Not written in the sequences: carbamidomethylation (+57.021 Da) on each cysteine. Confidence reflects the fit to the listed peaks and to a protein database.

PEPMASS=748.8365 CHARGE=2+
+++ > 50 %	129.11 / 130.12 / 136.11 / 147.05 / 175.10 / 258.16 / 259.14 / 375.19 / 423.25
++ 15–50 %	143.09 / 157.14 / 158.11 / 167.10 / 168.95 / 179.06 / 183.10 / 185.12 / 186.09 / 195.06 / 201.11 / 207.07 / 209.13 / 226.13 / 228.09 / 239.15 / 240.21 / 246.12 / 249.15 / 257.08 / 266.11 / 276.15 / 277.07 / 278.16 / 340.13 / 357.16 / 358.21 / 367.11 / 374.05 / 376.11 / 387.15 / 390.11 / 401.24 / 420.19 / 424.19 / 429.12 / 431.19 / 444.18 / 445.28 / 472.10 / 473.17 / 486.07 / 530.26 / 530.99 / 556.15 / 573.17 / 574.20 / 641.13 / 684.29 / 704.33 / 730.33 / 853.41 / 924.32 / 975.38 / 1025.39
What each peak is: {"129.11": "y(1)-H2O", "136.11": "immonium Y", "147.05": "y(1)", "179.06": "a(1)", "207.07": "b(1)", "258.16": "y(2)-H2O", "276.15": "y(2)", "278.16": "b(2)", "423.25": "y(3)", "424.19": "y(3) M+1", "444.18": "a(4)", "472.10": "b(4)", "573.17": "b(5)", "853.41": "y(7)", "924.32": "y(8)", "975.38": "b(9)", "1025.39": "y(9)"}
Leading candidate: (carb)-YAGHTASDEVFEK
Confidence: 85%
Close rivals: anything else (confidence 15%)
Modified residues: carbamylation on the N-terminus; Formula: C65H93N17O24; Calculated mass: 1495.6579 Da; Mass error: +0.3 ppm; Intensity explained: 34%; Bond coverage: 9 of 12; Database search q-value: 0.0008; Precursor neutral mass: 1495.658 Da; Residues the ladder does not order: G3-H4, S7-E9

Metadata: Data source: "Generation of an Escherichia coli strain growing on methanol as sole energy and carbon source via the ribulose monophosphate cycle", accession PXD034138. Organism: Escherichia coli. Conditions of this sample: material: cells. Protease for the digest: trypsin. Instrument for these spectra: Orbitrap Fusion Lumos. Fragment tolerance: 0.5 m/z.